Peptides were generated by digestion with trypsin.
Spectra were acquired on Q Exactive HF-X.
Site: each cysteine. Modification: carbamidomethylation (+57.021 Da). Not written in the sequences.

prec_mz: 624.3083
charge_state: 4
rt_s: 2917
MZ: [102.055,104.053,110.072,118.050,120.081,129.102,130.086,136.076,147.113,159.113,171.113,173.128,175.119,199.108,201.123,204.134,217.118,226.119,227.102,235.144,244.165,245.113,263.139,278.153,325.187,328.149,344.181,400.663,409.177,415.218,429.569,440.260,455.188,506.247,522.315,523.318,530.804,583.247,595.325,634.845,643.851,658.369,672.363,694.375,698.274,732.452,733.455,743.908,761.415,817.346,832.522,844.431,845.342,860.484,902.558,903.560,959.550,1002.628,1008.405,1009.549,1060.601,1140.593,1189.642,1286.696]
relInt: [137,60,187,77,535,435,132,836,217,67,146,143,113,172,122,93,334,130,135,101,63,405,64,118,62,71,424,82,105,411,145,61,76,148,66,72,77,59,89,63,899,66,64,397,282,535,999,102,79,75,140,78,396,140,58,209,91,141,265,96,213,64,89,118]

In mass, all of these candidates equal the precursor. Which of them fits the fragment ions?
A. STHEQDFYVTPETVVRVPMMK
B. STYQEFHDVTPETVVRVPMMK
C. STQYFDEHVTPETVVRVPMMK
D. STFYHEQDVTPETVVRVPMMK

A fits best.

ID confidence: high
Identified fragments:
Imm-E 102.055
Imm-M 104.053
Imm-H 110.072
Imm-F 120.081
y1-H2O 129.102
y1-NH3 130.086
Imm-Y 136.076
y1 147.113
int. TP-CO 171.113
int. VT-CO 173.128
int. TP 199.108
int. VT 201.123
int. PE 227.102
int. YV-CO 235.144
y4-NH3²⁺ 245.113
int. YV 263.139
y2 278.153
int. TPE 328.149
y11³⁺ 429.569
b4 455.188
y4 506.247
y9²⁺ 530.804
b5 583.247
y10²⁺ 595.325
y11-H2O²⁺ 634.845
y11²⁺ 643.851
y12²⁺ 694.375
b6 698.274
y13²⁺ 743.908
y6 761.415
a7 817.346
b7 845.342
y7 860.484
y8 959.550
b8 1008.405
y9 1060.601
y10 1189.642
y11 1286.696